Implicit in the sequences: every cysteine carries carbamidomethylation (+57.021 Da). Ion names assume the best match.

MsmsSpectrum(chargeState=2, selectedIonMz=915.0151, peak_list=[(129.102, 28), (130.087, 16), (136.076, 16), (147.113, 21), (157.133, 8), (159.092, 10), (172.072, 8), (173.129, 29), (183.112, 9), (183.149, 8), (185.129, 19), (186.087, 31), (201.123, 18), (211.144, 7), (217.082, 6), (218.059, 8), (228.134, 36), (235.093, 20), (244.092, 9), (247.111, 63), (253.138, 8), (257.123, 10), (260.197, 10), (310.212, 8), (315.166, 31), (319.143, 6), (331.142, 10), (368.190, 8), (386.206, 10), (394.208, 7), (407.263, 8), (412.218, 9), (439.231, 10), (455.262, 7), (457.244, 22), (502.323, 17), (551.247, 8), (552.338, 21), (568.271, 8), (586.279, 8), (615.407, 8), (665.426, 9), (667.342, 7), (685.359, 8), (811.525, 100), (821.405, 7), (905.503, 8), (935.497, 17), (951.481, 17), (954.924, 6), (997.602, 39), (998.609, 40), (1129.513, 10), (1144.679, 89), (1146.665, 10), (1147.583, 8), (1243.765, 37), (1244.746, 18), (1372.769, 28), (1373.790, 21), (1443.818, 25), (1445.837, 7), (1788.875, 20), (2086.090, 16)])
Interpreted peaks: 811.53: y(7); 1144.68: y(9); 998.61: y(8) iso1; 997.60: y(8); 1243.77: y(10); 228.13: int(LN); 315.17: b(3); 186.09: int(NA); 173.13: a(2); 129.10: y(1)-H2O; 1372.77: y(11); 1443.82: y(12); 457.24: b(5); 147.11: y(1); 552.34: int(PVLLE); 201.12: b(2); 502.32: y(4); 130.09: y(1)-NH3; 386.21: b(4); 257.12: int(NAA); 260.20: y(2); 439.23: b(5)-H2O; 159.09: immonium W; 665.43: int(PVLLEL); 183.11: b(2)-H2O; 615.41: y(5); 368.19: b(4)-H2O; 685.36: b(7); 586.28: b(6); 568.27: b(6)-H2O; 310.21: int(PVL); 667.34: b(7)-H2O
Peptide: SLNAAEVFWPVLLELK
Assignment confidence: 99%
Formula: C88H137N19O23; Precursor error: +1.2 ppm; Matched intensity: 65%; Backbone bonds with an ion: 12 of 15; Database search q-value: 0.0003; Protein match: Microtubule-actin cross-linking factor 1 (NEMVEDRAFT_v1g189121, A7SF35); Residues: 169-184; Measured neutral mass: 1828.016 Da; Order taken from the database: S1-L2, P10-V11, L13-E14

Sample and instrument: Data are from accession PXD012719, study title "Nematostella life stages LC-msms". Species sampled: Nematostella vectensis. Protein digestion was performed with trypsin. Data were collected on Q Exactive. These are deconvoluted peaks, so an ion of higher charge, the precursor included, can appear at its 1+ m/z.